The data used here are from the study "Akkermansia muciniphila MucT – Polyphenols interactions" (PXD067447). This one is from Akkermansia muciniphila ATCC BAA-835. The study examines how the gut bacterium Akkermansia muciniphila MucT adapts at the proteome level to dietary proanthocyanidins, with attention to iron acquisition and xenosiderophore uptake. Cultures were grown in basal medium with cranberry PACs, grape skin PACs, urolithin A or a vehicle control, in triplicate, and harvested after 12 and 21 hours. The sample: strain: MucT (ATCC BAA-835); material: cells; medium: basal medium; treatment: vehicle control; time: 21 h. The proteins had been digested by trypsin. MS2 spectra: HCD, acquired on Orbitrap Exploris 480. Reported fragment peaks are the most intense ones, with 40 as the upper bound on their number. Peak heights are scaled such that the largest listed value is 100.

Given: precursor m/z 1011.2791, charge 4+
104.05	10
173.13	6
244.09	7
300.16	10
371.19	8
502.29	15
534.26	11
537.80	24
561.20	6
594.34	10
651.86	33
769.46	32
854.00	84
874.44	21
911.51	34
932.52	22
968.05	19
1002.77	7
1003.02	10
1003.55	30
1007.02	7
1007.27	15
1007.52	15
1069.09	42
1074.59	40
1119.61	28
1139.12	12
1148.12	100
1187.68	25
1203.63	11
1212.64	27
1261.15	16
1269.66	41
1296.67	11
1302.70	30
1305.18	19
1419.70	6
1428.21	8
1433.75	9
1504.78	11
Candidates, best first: {"SLAERIVYAAIDMANEGTDSIDPLEVITRAIENAKPR": "90%"}
Modified residues: none; Calculated mass: 4041.0841 Da; Precursor mass error: +0.8 ppm; Bonds covered: 15 of 36; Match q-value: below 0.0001; Taxon: Akkermansia muciniphila; Observed mass: 4041.087 Da; Residues whose order the peaks leave open: S1-V7, D19-S20, P23-R37
Annotation: 104.05 imm M, 173.13 a2, 244.09 internal NE, 300.16 internal AID, 371.19 internal AAID, 502.29 b9²⁺, 537.80 b10²⁺, 594.34 b11²⁺, 651.86 b12²⁺, 769.46 b7, 854.00 y15²⁺, 874.44 b16²⁺, 911.51 y16²⁺, 932.52 b8, 968.05 y17²⁺, 1003.55 b9, 1007.02 precursor-NH3⁴⁺, 1007.27 precursor-NH3⁴⁺ isotope, 1007.52 precursor-NH3⁴⁺ 2nd isotope, 1069.09 y19²⁺, 1074.59 b10, 1119.61 y20²⁺, 1139.12 y21-H2O²⁺, 1148.12 y21²⁺, 1187.68 b11, 1203.63 y22-H2O²⁺, 1212.64 y22²⁺, 1261.15 y23-NH3²⁺, 1269.66 y23²⁺, 1296.67 y24-NH3²⁺, 1302.70 b12, 1305.18 y24²⁺, 1419.70 y26-NH3²⁺, 1428.21 y26²⁺, 1433.75 b13, 1504.78 b14